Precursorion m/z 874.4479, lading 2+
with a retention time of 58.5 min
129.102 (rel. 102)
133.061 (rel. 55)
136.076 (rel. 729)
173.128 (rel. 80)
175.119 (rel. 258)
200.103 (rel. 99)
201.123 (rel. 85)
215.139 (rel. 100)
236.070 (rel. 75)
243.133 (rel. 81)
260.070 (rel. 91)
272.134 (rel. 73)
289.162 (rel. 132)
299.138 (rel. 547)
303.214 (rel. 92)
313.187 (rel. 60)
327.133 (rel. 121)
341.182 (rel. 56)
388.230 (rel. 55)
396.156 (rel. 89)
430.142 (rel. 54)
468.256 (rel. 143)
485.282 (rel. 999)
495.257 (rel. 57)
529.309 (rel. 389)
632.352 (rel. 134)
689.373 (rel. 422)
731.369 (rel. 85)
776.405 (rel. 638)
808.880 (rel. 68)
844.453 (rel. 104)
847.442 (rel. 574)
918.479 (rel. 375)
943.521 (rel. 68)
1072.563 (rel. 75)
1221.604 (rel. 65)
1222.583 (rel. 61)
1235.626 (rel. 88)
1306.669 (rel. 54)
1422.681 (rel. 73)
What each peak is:
ion	m/z
y1+	175.12
y2+	303.21
y4+	529.31
y6+	731.37
y7+	844.45
y8+	943.52
y9+	1072.56
y10+	1235.63
y11+	1306.67
b2+	243.13
b5-H2O+	495.26
a2+	215.14
internal LAQ	313.19
Y immonium	136.08
Leading candidate: ELAQAYEVLSDPEKR (prob. 99%)
Mods: none
Molecular formula: C76H122N20O27
Theoretical neutral mass: 1746.8788 Da
Mass error: +1.4 ppm
Explained intensity: 30%
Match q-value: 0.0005
Measured neutral mass: 1746.881 Da

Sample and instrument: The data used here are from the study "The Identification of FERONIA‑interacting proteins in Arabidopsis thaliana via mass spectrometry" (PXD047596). The sample was prepared from Arabidopsis thaliana. The digesting enzyme was trypsin. Precursors were fragmented using HCD; instrument: Q Exactive HF-X.